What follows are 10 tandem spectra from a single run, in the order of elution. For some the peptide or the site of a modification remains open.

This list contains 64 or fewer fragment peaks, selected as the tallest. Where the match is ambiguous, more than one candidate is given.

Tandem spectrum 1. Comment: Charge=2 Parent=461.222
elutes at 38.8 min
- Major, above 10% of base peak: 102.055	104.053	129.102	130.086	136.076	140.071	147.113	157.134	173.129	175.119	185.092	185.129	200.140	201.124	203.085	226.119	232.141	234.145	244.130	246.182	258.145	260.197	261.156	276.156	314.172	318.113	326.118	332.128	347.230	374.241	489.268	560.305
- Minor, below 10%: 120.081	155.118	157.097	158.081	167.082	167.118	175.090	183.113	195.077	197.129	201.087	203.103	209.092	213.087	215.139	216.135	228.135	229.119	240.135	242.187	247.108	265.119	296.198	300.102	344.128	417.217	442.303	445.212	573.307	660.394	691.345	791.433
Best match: ETMADINK [99%]
Monoisotopic mass: 920.4273 Da | Explained intensity: 42% | Cleavages seen: 6 of 7 | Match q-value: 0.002 | Neutral mass: 920.429 Da
Explained peaks:
129.102,y1-18
147.113,y1
104.053,imm(M)
261.156,y2
560.305,y5
130.086,y1-17
318.113,int. MAD
489.268,y4
374.241,y3
244.130,y2-17
102.055,a1
213.087,b2-18
691.345,y6
203.103,a2
344.128,b3-18

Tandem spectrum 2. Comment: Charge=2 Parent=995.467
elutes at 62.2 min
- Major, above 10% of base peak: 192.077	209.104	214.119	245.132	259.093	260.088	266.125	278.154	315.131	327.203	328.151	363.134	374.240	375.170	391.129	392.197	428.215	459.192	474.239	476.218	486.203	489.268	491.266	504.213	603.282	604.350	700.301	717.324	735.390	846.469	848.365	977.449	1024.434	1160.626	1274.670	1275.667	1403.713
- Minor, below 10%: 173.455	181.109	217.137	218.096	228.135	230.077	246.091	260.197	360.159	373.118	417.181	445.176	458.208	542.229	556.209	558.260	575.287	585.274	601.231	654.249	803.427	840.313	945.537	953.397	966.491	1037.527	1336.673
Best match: no confident match
Neutral mass: 1988.919 Da

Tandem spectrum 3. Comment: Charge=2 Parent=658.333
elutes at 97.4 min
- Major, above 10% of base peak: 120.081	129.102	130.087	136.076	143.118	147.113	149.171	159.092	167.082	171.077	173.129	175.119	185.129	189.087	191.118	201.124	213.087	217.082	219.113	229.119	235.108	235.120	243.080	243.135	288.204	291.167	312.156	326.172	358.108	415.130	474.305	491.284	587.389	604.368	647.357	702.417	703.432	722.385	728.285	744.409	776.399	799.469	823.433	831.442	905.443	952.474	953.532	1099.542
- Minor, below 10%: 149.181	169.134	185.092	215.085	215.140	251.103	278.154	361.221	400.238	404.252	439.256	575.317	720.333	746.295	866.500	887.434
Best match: unidentified
Neutral mass: 1314.651 Da

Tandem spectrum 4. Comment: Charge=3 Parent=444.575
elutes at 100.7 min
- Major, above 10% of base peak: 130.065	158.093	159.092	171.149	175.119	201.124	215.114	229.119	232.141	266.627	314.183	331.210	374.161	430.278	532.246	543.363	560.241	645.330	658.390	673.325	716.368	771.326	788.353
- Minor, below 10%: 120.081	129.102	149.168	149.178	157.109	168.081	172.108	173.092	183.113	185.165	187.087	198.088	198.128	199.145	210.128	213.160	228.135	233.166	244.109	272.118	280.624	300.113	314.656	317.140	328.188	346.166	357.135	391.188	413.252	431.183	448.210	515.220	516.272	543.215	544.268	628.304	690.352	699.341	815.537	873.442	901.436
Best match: unknown
Neutral mass: 1330.703 Da
Some peaks fit a peptide that may have been co-isolated: RC[+57.0215]GWLDLVVGR [z=3] - y1 175.119, y2 232.141, b2 317.140, y3 331.210, b3 374.161, y4 430.278, y5 543.363, b4 560.241, y6 658.390, b5 673.325, b6 788.353, b7 901.436

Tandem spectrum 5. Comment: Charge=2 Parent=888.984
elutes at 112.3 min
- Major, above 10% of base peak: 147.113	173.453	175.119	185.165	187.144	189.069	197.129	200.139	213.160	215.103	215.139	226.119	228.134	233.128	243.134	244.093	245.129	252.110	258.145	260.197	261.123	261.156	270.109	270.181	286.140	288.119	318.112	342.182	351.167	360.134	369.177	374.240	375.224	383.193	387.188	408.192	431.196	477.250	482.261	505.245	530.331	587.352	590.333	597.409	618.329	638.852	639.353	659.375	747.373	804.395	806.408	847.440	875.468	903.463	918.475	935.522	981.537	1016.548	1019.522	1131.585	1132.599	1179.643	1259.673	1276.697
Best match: no reliable match
Neutral mass: 1775.953 Da
Some peaks fit a peptide that may have been co-isolated: VDATIPPFYIEGVINK [z=2] - y1 147.113, b2 215.103, y2 261.156, b3 286.140, y3 374.240, b4 387.188, y5 530.331, y6 659.375, y8 935.522, y10 1179.643, y11 1276.697

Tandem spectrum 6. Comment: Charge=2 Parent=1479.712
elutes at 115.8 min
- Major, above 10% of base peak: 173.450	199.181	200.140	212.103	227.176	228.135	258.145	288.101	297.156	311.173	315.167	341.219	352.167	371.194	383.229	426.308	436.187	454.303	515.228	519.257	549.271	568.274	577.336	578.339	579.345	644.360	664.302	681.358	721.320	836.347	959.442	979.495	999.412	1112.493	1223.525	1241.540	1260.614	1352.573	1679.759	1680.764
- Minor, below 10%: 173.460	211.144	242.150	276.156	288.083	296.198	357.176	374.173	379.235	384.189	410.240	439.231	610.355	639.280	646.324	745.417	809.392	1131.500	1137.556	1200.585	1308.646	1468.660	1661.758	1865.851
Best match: unidentified
Neutral mass: 2957.409 Da
Some peaks fit a peptide that may have been co-isolated: IINISSMYGINAPNVQELYDGDLC[+57.0215]EK [z=2] - b2 227.176, y2 276.156, b3 341.219, y3 436.187, b4 454.303, y4 549.271, y5 664.302, y6 721.320, y7 836.347, b9 979.495, y8 999.412, y9 1112.493, y10 1241.540, y12 1468.660, y14 1679.759

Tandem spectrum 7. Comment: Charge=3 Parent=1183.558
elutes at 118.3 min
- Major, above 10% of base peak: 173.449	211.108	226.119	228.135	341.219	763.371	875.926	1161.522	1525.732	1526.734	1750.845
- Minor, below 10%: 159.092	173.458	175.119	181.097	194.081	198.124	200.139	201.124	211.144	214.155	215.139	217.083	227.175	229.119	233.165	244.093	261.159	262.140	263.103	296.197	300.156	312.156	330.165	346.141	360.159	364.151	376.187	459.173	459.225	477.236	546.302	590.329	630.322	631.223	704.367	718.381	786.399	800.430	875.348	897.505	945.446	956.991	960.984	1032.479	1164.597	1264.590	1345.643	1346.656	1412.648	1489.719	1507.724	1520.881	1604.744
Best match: no confident match
Neutral mass: 3547.652 Da

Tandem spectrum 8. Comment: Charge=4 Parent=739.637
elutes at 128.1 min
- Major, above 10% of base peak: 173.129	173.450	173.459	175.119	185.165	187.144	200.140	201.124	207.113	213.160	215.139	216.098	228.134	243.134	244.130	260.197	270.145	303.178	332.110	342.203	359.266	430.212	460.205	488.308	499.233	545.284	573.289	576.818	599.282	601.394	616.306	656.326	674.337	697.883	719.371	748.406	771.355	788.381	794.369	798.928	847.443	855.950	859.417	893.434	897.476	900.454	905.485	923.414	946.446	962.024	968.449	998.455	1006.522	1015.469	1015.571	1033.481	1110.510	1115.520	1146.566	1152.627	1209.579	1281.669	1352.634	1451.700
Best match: no peptide assigned
Neutral mass: 2954.519 Da

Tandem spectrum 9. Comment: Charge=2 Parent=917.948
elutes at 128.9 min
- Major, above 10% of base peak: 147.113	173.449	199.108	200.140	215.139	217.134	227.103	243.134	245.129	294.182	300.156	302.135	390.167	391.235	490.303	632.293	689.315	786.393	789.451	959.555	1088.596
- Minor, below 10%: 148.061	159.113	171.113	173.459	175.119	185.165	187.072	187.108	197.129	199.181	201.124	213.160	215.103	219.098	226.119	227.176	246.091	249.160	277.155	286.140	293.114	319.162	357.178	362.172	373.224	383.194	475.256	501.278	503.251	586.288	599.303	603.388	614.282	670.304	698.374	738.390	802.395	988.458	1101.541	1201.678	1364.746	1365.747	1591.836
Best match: none found
Neutral mass: 1833.881 Da
Some peaks fit a peptide that may have been co-isolated: EIPEYLEGIGELVPFK [z=2] - y1 147.113, b2 243.134, y2 294.182, y3 391.235, y4 490.303, y5 603.388, b5 632.293, y7 789.451, y9 959.555, y10 1088.596, b10 1101.541, y11 1201.678, y12 1364.746

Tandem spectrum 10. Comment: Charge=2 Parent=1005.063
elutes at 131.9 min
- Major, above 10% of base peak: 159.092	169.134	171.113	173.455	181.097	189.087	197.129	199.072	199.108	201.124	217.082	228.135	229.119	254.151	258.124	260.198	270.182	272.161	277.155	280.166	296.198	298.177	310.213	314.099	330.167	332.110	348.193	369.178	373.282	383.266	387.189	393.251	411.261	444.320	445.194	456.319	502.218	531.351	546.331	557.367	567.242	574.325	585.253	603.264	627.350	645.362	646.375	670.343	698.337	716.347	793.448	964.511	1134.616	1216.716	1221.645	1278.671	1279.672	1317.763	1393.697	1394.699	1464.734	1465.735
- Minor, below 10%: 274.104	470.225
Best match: none found
Neutral mass: 2008.111 Da

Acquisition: The sample analysed here came from Fusobacterium nucleatum subsp. nucleatum ATCC 23726. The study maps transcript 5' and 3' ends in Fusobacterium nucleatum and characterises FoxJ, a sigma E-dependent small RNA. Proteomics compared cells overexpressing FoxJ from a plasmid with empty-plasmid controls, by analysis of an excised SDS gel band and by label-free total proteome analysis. Sample details: strain: ATCC 23726; material: cells; genome: NZ_CP028109.1. The digestion used trypsin. Spectra were acquired by HCD fragmentation; the instrument was Orbitrap Fusion.